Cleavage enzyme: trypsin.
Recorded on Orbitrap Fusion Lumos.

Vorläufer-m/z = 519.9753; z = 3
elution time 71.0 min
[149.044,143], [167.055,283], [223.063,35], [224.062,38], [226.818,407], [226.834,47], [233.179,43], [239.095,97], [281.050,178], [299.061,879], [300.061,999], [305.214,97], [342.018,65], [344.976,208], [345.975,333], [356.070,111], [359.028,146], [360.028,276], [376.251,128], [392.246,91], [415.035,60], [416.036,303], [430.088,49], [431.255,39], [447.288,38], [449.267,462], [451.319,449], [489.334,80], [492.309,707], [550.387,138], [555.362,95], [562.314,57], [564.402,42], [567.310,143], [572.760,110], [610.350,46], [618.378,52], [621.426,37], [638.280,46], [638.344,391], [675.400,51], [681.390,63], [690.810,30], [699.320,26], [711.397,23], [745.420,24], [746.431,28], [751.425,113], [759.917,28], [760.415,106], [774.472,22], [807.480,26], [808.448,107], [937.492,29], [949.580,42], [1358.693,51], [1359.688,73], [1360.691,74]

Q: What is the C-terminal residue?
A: Lysine (K)

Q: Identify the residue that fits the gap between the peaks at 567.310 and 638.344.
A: Delta = 71.034; match: alanine (A) (residue mass 71.037).

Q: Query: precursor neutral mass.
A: It is 1556.904 Da, since (m/z − 1.00728) × 3 gives that value.

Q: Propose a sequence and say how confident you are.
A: (+304.21)-FN(+0.98)AIGEAVK(+304.21), confident

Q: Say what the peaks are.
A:
m/z 305.214: cleaved tag
m/z 451.319: y1
m/z 550.387: y2
m/z 567.310: b2
m/z 610.350: a3
m/z 621.426: y3
m/z 638.344: b3
m/z 751.425: b4
m/z 807.480: y5
m/z 808.448: b5
m/z 937.492: b6

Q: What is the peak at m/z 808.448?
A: Ion b5 is the peak at m/z 808.448: the first 5 residues (FNAIG), charge 1+.